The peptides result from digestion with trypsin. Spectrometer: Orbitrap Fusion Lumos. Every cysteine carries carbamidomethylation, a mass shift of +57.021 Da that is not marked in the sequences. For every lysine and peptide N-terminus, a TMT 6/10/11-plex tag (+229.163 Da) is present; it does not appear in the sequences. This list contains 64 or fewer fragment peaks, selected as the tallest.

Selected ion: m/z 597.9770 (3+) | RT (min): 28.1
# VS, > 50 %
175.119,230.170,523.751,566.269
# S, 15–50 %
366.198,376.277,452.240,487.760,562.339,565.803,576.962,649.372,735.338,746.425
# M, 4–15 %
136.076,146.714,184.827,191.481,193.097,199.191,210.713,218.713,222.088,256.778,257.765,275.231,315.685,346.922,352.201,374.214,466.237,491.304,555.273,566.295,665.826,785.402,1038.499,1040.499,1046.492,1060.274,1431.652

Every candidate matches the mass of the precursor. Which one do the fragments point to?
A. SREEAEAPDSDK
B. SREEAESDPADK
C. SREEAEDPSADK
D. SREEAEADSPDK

(C)

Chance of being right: 99%
Fragment assignments:
376.277: y1
491.304: y2
562.339: y3
649.372: y4
746.425: y5
366.198: b4++
466.237: b6++
1046.492: b7
523.751: b7++
785.402: b5-NH3
230.170: intact tag